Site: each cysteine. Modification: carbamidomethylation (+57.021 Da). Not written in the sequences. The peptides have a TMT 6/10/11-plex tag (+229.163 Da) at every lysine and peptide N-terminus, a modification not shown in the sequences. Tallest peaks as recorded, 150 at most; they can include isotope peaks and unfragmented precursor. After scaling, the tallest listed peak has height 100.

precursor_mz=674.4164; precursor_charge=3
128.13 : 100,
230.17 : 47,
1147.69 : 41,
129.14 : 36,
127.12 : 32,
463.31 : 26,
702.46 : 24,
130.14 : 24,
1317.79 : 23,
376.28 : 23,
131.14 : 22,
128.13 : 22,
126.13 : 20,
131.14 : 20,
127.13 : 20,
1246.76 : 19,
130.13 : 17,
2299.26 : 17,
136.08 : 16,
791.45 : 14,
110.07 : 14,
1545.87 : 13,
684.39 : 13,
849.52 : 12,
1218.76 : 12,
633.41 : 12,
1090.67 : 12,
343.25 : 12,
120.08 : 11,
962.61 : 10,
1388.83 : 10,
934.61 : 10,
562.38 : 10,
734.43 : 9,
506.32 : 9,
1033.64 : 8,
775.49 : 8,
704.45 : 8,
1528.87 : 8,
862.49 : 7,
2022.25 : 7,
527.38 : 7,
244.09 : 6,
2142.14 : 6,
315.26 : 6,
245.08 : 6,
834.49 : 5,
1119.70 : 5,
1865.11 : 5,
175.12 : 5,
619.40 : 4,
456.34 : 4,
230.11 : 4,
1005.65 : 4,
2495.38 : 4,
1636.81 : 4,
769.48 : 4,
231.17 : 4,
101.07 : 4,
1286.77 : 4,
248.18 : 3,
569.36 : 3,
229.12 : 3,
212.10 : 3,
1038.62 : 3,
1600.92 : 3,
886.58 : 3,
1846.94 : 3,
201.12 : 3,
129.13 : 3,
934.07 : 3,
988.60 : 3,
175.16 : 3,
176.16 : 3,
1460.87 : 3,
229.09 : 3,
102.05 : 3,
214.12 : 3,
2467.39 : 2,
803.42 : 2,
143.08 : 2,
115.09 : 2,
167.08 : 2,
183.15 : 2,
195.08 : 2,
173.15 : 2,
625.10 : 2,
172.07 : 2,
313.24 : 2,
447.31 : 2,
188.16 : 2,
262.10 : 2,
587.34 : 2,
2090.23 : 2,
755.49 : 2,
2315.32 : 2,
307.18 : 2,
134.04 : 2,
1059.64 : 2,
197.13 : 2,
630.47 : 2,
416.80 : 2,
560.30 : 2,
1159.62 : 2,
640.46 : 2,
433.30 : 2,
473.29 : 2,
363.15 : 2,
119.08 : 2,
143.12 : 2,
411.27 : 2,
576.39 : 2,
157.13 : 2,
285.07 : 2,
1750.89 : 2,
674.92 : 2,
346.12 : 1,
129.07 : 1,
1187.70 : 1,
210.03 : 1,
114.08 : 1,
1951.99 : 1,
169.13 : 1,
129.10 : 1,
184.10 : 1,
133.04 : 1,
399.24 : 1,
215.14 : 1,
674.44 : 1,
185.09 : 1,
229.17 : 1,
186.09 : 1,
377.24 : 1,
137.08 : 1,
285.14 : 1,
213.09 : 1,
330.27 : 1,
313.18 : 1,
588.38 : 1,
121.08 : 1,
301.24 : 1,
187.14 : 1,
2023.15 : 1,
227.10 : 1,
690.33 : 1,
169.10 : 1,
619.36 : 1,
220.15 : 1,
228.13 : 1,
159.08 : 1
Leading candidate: KDFLAGGVAAAVSK
Match confidence: 99%
Modifications: only the fixed ones
Calculated mass: 2020.2289 Da
Share of listed intensity explained: 65%
Cleavages seen: 12 of 13
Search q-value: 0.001
Observed mass: 2020.227 Da
Cleavage: one end was not made by the enzyme
Order not fixed by the main ion series: K1-D2
What each peak is: Imm-F 120.08 | Imm-F 13C 121.08 | reporter ion 126.13 | reporter ion 127.12 | reporter ion 127.13 | reporter ion 128.13 | reporter ion 128.13 | reporter ion 129.13 | reporter ion 129.14 | reporter ion 130.13 | reporter ion 130.14 | reporter ion 131.14 | reporter ion 131.14 | int. AGG 186.09 | int. GGV 214.12 | int. GVA 228.13 | cleaved tag 230.17 | cleaved tag 13C 231.17 | y1 376.28 | y2 463.31 | b4-NH3++ 473.29 | y3 562.38 | y4 633.41 | b2 702.46 | y5 704.45 | y6 775.49 | b3 849.52 | a4 934.61 | b4 962.61 | y9 988.60 | a5 1005.65 | b5 1033.64 | y10 1059.64 | b6 1090.67 | a7 1119.70 | b7 1147.69 | a8 1218.76 | b8 1246.76 | b9 1317.79 | b10 1388.83

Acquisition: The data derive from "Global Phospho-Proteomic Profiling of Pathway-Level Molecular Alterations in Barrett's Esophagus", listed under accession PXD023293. This one is from Homo sapiens. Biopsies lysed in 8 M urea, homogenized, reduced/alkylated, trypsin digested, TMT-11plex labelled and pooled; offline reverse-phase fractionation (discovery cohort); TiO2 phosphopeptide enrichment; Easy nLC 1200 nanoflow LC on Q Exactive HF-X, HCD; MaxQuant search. Experimental condition: material: esophageal biopsy; multiplexed: Barrett's esophagus, paired adjacent normal and non-Barrett's control biopsies. enzyme=trypsin. Instrument of acquisition: Q Exactive HF-X. The peak lists were processed by MaxQuant, which moves fragments of known charge to their 1+ m/z.